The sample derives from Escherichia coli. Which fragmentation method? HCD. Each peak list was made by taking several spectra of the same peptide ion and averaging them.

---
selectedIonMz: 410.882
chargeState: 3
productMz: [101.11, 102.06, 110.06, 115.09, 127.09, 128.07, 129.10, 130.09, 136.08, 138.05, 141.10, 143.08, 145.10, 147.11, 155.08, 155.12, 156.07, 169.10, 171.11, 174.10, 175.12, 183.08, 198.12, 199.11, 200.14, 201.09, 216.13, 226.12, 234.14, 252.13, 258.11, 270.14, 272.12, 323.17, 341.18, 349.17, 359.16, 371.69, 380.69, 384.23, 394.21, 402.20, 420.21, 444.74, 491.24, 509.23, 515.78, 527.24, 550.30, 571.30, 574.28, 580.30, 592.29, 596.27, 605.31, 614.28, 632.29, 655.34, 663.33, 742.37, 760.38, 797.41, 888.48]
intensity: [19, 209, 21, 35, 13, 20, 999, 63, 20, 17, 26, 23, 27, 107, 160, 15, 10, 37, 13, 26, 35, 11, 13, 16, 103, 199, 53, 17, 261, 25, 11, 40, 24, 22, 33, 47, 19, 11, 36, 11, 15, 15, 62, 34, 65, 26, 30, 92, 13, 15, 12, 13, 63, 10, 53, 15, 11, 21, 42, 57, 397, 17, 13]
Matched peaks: 101.11 [imm(K)], 102.06 [imm(E)], 115.09 [internal AA-CO], 129.10 [y1-H2O], 130.09 [y1-NH3], 141.10 [internal PA-CO], 143.08 [internal AA], 147.11 [y1], 169.10 [internal PA], 183.08 [b2-H2O], 200.14 [internal AK], 201.09 [b2], 216.13 [y2-H2O], 234.14 [y2], 252.13 [internal PAT-H2O], 258.11 [internal AAD], 270.14 [internal PAT], 272.12 [b3], 341.18 [internal PATA], 349.17 [y3], 359.16 [internal TAAD], 371.69 [y8-H2O(2+)], 380.69 [y8(2+)], 402.20 [y4-H2O], 420.21 [y4], 444.74 [y9(2+)], 491.24 [y5], 515.78 [y11(2+)], 527.24 [internal PATAAD], 550.30 [b6-H2O], 571.30 [y12-H2O(2+)], 574.28 [y6-H2O], 580.30 [y12(2+)], 592.29 [y6], 663.33 [y7], 742.37 [y8-H2O], 760.38 [y8], 888.48 [y9]
Suggested sequence: AEAAKPATAADSK (0.99)
Modified residues: none | Chemical formula: C51H87N15O20 | Calculated mass: 1229.6252 Da | Matched intensity: 84% | Protein's organism: Escherichia coli | Order taken from the database: none